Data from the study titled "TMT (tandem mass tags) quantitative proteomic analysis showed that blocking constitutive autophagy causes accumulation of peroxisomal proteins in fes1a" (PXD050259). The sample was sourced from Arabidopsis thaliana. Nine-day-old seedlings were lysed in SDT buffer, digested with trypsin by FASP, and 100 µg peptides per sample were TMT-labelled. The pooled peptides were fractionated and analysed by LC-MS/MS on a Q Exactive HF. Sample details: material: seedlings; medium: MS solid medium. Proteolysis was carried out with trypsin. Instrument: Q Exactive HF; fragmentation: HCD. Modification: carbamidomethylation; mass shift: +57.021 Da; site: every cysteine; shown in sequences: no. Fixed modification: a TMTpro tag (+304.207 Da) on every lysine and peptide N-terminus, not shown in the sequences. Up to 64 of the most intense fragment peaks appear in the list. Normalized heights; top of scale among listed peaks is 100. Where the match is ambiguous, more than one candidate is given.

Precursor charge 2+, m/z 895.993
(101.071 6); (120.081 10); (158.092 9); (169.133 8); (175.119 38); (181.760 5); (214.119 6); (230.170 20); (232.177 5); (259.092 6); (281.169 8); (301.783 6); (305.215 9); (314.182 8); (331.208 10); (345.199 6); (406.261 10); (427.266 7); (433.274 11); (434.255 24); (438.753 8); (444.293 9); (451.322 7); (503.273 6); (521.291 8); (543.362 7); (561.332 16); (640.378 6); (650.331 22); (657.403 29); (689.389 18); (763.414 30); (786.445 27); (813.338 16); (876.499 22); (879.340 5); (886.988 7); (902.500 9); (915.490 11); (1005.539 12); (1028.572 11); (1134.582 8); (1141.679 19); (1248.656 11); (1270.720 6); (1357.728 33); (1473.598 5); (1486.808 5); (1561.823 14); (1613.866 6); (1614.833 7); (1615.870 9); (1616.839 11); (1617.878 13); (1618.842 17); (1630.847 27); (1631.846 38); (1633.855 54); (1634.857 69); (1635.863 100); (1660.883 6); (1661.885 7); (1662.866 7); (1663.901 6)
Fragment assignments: y1 (175.119); y3 (331.208); y4 (444.293); y5 (543.362); y6 (657.403); y7 (786.445); y8 (915.490); y9 (1028.572); y12 (1357.728); b1 (434.255); b2 (521.291); b3 (650.331); b4 (763.414); b5 (876.499); b6 (1005.539); b7 (1134.582); y1-NH3 (158.092); y3-NH3 (314.182); y4-NH3 (427.266); y6-NH3 (640.378); b2-H2O (503.273); a1 (406.261); prec-H2O^2+ (886.988); tag ion (305.215)
Sequence: ESELIEENVLGVR
Match confidence: secure, 99%
Mods: only the fixed ones | Share of listed intensity explained: 37% | Cleavages seen: 11 of 12 | Observed mass: 1789.971 Da | Residues the ladder does not order: G11-V12